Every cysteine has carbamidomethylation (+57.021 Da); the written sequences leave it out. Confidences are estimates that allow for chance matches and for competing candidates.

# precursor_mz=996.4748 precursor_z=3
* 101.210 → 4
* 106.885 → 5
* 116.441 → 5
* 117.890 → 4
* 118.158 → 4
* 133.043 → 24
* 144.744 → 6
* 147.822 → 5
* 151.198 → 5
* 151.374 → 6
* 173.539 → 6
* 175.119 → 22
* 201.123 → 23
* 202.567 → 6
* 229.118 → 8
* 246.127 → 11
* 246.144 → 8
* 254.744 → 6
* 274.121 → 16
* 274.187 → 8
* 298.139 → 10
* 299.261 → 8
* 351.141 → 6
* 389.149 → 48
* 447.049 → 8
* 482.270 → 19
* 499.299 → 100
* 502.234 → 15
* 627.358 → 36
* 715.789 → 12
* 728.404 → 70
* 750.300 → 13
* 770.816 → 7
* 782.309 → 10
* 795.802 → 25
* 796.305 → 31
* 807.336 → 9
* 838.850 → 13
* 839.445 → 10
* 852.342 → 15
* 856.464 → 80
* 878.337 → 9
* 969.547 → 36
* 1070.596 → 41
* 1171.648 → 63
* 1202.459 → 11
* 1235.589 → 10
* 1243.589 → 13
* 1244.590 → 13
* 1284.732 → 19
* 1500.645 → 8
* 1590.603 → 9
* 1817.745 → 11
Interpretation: DLCLSECSQHEACLITTLQTQPGAVR - secure, 99%
PTMs: only the fixed ones | Monoisotopic mass: 2986.3947 Da | Precursor mass error: +2.6 ppm | Bond coverage: 16 of 25 | From protein: Thyroglobulin (TG, P01266) | Protein positions: 2128-2153 | Species: Homo sapiens
Peak annotations:
* 101.210 → 4 (unassigned)
* 106.885 → 5 (unassigned)
* 116.441 → 5 (unassigned)
* 117.890 → 4 (unassigned)
* 118.158 → 4 (unassigned)
* 133.043 → 24 (imm. C(cam))
* 144.744 → 6 (unassigned)
* 147.822 → 5 (unassigned)
* 151.198 → 5 (unassigned)
* 151.374 → 6 (unassigned)
* 173.539 → 6 (unassigned)
* 175.119 → 22 (y1)
* 201.123 → 23 (a2)
* 202.567 → 6 (unassigned)
* 229.118 → 8 (b2)
* 246.127 → 11 (LC-CO internal)
* 246.144 → 8 (unassigned)
* 254.744 → 6 (unassigned)
* 274.121 → 16 (LC internal)
* 274.187 → 8 (y2)
* 298.139 → 10 (unassigned)
* 299.261 → 8 (unassigned)
* 351.141 → 6 (unassigned)
* 389.149 → 48 (b3)
* 447.049 → 8 (unassigned)
* 482.270 → 19 (y5-NH3)
* 499.299 → 100 (y5)
* 502.234 → 15 (b4)
* 627.358 → 36 (y6)
* 715.789 → 12 (b12^2)
* 728.404 → 70 (y7)
* 750.300 → 13 (unassigned)
* 770.816 → 7 (unassigned)
* 782.309 → 10 (unassigned)
* 795.802 → 25 (b13^2)
* 796.305 → 31 (b13^2 iso1)
* 807.336 → 9 (unassigned)
* 838.850 → 13 (unassigned)
* 839.445 → 10 (y8-NH3)
* 852.342 → 15 (b14^2)
* 856.464 → 80 (y8)
* 878.337 → 9 (b7)
* 969.547 → 36 (y9)
* 1070.596 → 41 (y10)
* 1171.648 → 63 (y11)
* 1202.459 → 11 (unassigned)
* 1235.589 → 10 (unassigned)
* 1243.589 → 13 (y22^2)
* 1244.590 → 13 (unassigned)
* 1284.732 → 19 (y12)
* 1500.645 → 8 (unassigned)
* 1590.603 → 9 (b13)
* 1817.745 → 11 (unassigned)

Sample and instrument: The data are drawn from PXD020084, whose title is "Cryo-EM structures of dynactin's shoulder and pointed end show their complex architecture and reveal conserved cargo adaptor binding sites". Sampled organism(s): Homo sapiens. Structural study of the dynactin complex combining cryo-EM with crosslinking mass spectrometry to build models of the shoulder and pointed end. Purified dynactin was crosslinked with BS3, digested, and crosslinked peptides were enriched by strong cation exchange and size exclusion chromatography fractionation before LC-MS/MS; crosslinks support subunit assignment. Purified dynactin crosslinked with BS3, acetone precipitated, reduced, alkylated, Lys-C/trypsin digested; crosslinks enriched by SCX or peptide SEC fractionation; nanoLC on 50 cm EASY-Spray column, Orbitrap Fusion Lumos data-dependent acquisition. The sample: run type: fraction series; material: purified dynactin complex from brain; treatment: BS3 crosslinking; dose: 1.5 mM BS3; time: 2 hours crosslinking at 4 °C; extract: peptide size exclusion crosslink enrichment; fraction: SEC fraction 10. Cleavage enzyme: trypsin. Acquired on Orbitrap Fusion Lumos.